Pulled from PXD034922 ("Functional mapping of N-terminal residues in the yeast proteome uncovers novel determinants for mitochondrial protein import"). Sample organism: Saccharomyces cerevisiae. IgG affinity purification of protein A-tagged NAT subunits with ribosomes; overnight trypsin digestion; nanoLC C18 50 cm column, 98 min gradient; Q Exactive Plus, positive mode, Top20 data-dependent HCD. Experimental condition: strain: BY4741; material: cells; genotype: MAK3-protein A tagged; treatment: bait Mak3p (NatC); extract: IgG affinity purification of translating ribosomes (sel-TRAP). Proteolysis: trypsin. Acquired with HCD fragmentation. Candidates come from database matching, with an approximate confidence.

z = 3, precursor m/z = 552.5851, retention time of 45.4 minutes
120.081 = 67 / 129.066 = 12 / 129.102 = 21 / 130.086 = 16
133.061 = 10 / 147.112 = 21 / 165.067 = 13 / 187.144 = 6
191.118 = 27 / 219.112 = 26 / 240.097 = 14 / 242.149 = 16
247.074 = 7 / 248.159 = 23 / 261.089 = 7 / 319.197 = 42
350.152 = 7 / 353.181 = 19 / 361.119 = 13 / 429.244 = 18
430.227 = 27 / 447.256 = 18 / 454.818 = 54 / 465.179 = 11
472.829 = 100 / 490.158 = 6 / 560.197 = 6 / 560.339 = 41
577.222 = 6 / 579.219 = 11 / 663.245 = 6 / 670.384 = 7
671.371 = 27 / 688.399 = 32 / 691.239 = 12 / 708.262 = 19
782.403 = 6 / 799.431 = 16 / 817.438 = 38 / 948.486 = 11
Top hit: FAMDNEMEQLQATK
Est. probability: 99%
Alternative assignments: -
Mods: none; Elemental formula: C69H110N18O25S2; Calculated monoisotopic mass: 1654.7331 Da; Precursor mass error: +0.2 ppm; Precursor neutral mass: 1654.733 Da; Order not shown by the fragments: F1-A2
Labelled peaks: 120.08 [imm(F)]; 129.10 [y1-H2O]; 130.09 [y1-NH3]; 147.11 [y1]; 191.12 [a2]; 219.11 [b2]; 242.15 [internal QL]; 247.07 [internal MD]; 248.16 [y2]; 261.09 [internal EM]; 319.20 [y3]; 350.15 [b3]; 361.12 [internal MDN]; 429.24 [y4-H2O]; 430.23 [y4-NH3]; 447.26 [y4]; 465.18 [b4]; 490.16 [internal MDNE]; 560.34 [y5]; 579.22 [b5]; 670.38 [y6-H2O]; 671.37 [y6-NH3]; 688.40 [y6]; 691.24 [b6-NH3]; 708.26 [b6]; 799.43 [y7-H2O]; 817.44 [y7]; 948.49 [y8]